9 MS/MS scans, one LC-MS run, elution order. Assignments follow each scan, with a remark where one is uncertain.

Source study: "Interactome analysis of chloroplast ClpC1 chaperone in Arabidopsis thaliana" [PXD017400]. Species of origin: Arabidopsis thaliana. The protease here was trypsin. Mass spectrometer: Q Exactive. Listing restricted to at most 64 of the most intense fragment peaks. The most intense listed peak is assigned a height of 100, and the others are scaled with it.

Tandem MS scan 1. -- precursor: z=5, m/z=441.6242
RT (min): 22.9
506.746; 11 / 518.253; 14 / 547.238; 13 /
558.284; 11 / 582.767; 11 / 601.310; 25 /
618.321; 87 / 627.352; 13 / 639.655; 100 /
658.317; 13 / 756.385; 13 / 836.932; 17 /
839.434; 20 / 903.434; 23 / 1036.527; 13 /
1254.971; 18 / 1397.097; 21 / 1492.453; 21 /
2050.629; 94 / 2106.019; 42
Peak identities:
627.35	y5
756.39	y6 +E
903.43	y7 +M[Oxidation]
601.31	y9^2+ +LK[Carbamidomethyl]
836.93	y13^2+
558.28	y13^3+
639.66	y15^3+ +DE
First choice: VSTDESDRLLK[Carbamidomethyl]M[Oxidation]EETLHK
ID confidence: 0.30

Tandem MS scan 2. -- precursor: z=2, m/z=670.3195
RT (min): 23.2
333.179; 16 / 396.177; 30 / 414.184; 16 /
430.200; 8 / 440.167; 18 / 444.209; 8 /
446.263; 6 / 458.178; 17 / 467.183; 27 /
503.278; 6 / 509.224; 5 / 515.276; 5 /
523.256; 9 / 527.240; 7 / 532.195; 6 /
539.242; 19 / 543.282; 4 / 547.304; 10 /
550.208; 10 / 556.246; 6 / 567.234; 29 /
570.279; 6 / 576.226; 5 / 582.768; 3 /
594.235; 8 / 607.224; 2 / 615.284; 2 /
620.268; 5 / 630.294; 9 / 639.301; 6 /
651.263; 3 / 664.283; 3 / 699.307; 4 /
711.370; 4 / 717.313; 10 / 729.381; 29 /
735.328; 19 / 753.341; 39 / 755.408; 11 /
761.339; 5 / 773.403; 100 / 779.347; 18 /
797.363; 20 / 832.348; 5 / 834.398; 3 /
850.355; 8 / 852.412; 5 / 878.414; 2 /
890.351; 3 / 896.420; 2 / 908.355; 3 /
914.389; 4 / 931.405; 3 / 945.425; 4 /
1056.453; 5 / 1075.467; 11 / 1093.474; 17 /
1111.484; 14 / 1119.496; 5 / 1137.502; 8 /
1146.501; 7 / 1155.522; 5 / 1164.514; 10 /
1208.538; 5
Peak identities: no ion series assigned
First choice: not identified

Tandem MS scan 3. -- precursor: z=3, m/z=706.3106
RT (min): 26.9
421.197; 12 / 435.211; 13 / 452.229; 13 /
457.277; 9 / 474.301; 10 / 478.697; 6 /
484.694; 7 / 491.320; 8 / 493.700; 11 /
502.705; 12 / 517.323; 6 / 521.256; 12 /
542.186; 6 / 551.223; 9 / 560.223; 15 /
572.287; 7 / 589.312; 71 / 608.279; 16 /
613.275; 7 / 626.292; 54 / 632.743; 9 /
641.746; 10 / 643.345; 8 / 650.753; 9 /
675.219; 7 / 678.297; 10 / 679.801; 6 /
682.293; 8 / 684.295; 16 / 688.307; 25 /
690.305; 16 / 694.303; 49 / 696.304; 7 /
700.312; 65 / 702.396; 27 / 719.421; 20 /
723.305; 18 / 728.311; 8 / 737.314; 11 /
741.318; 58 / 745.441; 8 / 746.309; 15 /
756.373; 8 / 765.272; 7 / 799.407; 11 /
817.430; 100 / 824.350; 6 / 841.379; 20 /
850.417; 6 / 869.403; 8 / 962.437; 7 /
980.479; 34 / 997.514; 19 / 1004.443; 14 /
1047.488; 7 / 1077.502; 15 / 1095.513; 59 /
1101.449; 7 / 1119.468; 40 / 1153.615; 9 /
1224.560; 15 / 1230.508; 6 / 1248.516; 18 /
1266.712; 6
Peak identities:
452.23	y3 +YNR
626.29	y5 +SS
741.32	y6 +D
435.21	y7^2+ +K
650.75	y10^2+ +YDE[Cation:Al]
589.31	b5
702.40	b6 +L
817.43	b7 +D
980.48	b8 +Y
1095.51	b9 +D
1248.52	b10 +E[Cation:Al]
608.28	y5-H2O
723.31	y6-H2O
502.71	y8-H2O^2+
560.22	y9-H2O^2+
641.75	y10-H2O^2+
572.29	b5-NH3
799.41	b7-H2O
1077.50	b9-H2O
1230.51	b10-H2O
679.80	b11-H2O^2+
737.31	b12-H2O^2+
824.35	b14-H2O^2+
700.31	p-H2O^3+
First choice: RIGFDLDYDEKDSSYNR and an aluminium ion in place of three protons (+23.958 Da), position not fixed by the fragments
ID confidence: 0.90

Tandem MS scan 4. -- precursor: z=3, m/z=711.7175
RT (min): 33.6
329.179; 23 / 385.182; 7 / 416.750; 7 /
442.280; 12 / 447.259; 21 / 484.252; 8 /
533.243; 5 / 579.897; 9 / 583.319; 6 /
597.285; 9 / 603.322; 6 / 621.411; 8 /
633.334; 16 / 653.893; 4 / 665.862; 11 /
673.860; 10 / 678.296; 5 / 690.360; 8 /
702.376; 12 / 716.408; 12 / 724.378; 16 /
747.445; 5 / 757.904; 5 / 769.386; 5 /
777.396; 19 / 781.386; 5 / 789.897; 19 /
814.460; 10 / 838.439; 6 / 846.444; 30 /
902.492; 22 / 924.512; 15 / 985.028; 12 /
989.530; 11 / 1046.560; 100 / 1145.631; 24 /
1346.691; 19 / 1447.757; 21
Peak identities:
603.32	y5
716.41	y6 +I
902.49	y8 +SV
989.53	y9 +S
1046.56	y10 +G
1145.63	y11 +V
1346.69	y13 +SN
673.86	y13^2+
1447.76	y14 +T
724.38	y14^2+
789.90	y15^2+ +M
846.44	y16^2+ +I
329.18	b3 +NTL
781.39	y15-NH3^2+
First choice: NTLLIMTSNVGSSVIEK[Carbamidomethyl]GGR
ID confidence: 0.50
Could also be: NTLLIMTSNVGSSVIE[Carbamidomethyl]KGGR (0.20)
Same sequence; the site is what is uncertain.

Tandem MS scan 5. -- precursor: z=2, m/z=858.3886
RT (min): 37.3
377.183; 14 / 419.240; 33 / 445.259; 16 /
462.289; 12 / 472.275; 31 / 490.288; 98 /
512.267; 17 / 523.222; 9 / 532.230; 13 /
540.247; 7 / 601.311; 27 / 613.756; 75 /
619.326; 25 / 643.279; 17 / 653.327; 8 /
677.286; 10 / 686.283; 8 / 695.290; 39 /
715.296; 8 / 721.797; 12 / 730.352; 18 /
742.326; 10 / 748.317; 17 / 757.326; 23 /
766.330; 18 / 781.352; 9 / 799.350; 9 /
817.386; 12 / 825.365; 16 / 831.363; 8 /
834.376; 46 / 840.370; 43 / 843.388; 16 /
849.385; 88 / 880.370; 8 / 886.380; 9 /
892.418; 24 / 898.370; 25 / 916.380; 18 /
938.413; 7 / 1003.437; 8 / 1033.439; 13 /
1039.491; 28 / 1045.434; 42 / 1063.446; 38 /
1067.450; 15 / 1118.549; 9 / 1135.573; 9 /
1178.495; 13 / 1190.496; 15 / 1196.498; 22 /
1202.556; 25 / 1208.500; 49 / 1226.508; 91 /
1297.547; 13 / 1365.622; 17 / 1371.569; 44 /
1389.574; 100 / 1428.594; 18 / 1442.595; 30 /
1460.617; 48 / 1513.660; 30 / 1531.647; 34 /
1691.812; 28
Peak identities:
419.24	y3 +MIR
490.29	y4 +A
619.33	y5 +E
916.38	y8 +GSE[Cation:Al]
1063.45	y9 +F
532.23	y9^2+
613.76	y10^2+ +Y
1389.57	y11 +Y
695.29	y11^2+
1460.62	y12 +A
1531.65	y13 +A
766.33	y13^2+
653.33	b6
1226.51	b11
1297.55	b12 +A
1428.59	b13 +M
472.28	y4-H2O
601.31	y5-H2O
898.37	y8-H2O
1045.43	y9-H2O
523.22	y9-H2O^2+
1371.57	y11-H2O
686.28	y11-H2O^2+
1442.60	y12-H2O
721.80	y12-H2O^2+
1513.66	y13-H2O
757.33	y13-H2O^2+
1208.50	b11-H2O
849.39	p-H2O^2+
First choice: ALAAYYFGSEEAMIR + an aluminium ion in place of three protons (+23.958 Da) (site open)
ID confidence: 0.90

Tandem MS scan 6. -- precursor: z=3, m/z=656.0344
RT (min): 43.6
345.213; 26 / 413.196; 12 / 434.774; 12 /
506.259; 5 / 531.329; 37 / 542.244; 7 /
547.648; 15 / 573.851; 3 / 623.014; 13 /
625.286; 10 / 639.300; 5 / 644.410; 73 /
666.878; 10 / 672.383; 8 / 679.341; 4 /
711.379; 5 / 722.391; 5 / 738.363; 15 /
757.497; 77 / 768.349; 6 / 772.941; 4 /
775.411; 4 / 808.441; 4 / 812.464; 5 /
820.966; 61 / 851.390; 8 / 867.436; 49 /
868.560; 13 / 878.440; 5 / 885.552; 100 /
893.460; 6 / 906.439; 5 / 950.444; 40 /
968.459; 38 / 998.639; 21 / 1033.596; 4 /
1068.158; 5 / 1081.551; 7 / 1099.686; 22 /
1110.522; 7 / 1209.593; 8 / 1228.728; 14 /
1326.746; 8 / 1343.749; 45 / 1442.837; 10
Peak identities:
531.33	y4
644.41	y5 +L
757.50	y6 +I
885.55	y7 +Q
998.64	y8 +I
1099.69	y9 +T
1228.73	y10 +E
1343.75	y11 +D
672.38	y11^2+
1442.84	y12 +V
820.97	y14^2+ +PT
547.65	y14^3+
623.01	y16^3+ +PE
738.36	b7
968.46	b9 +ET
1081.55	b10 +I
1209.59	b11 +Q
434.77	y7-NH3^2+
1326.75	y11-NH3
812.46	y14-NH3^2+
506.26	b5-H2O
950.44	b9-H2O
542.24	PTVDE internal
639.30	PEPTVD internal
First choice: VPEPTVDETIQILK[Carboxymethyl]GLR
ID confidence: 0.70

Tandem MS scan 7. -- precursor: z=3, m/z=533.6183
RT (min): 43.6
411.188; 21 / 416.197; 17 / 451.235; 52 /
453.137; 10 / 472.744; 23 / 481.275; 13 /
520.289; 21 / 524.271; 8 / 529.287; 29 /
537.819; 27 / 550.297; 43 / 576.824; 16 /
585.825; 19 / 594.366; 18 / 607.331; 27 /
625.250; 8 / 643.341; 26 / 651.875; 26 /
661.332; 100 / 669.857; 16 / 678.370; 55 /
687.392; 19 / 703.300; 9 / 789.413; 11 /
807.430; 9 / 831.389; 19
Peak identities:
451.24	y3 +FER
550.30	y4 +V
703.30	y5 +E[Cation:Al]
831.39	y6 +K
416.20	y6^2+
472.74	y7^2+ +L
529.29	y8^2+ +L
585.83	y9^2+ +I
643.34	y10^2+ +D
520.29	y8-H2O^2+
576.82	y9-H2O^2+
669.86	y11-H2O^2+
411.19	b4-H2O
524.27	b5-H2O
First choice: EIADILLKEVFER with an aluminium ion in place of three protons (+23.958 Da); the site is not settled
ID confidence: 0.90

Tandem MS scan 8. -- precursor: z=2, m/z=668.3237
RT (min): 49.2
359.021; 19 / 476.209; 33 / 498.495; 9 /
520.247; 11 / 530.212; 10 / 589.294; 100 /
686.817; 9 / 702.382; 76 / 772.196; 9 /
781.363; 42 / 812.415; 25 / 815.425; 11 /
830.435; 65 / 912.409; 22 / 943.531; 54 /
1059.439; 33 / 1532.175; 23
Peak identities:
476.21	y4
589.29	y5 +L
702.38	y6 +I
830.44	y7 +Q
943.53	y8 +L
812.42	y7-H2O
First choice: NMM[Oxidation]LQILEDGR
ID confidence: 0.75
Could also be: NM[Oxidation]MLQILEDGR (0.20)
Same sequence; the site is what is uncertain.

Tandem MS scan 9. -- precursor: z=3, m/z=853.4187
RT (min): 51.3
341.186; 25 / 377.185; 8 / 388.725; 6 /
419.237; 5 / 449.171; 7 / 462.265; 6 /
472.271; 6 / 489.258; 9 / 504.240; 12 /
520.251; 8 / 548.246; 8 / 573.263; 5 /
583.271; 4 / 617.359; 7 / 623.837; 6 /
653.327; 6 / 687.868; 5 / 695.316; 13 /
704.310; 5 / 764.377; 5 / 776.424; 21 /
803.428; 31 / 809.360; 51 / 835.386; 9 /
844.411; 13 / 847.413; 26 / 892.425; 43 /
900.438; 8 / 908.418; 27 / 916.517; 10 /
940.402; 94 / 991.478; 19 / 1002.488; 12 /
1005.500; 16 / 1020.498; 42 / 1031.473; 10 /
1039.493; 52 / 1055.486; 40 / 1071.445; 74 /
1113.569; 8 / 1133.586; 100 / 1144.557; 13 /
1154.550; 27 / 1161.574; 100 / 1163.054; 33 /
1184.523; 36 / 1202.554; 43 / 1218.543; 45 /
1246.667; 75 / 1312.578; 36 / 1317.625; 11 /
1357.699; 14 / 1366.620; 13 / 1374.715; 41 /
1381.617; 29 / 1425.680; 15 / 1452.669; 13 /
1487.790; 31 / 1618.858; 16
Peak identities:
776.42	y7
1020.50	y9 +ED
1133.59	y10 +L
1246.67	y11 +I
623.84	y11^2+
1374.72	y12 +Q
687.87	y12^2+
1487.79	y13 +L
1618.86	y14 +M
1161.57	y20^2+
449.17	b4
548.25	b5 +V
695.32	b6 +F
809.36	b7 +N
940.40	b8 +M
1071.45	b9 +M
1184.52	b10 +L
1312.58	b11 +Q
1425.68	b12 +I
1163.05	b20^2+
1002.49	y9-H2O
1357.70	y12-NH3
1154.55	b20-NH3^2+
520.25	a5
847.41	p-H2O^3+
704.31	PDVFNM internal
First choice: [Formyl]-AHPDVFNMMLQILEDGRLTDSK
ID confidence: 0.70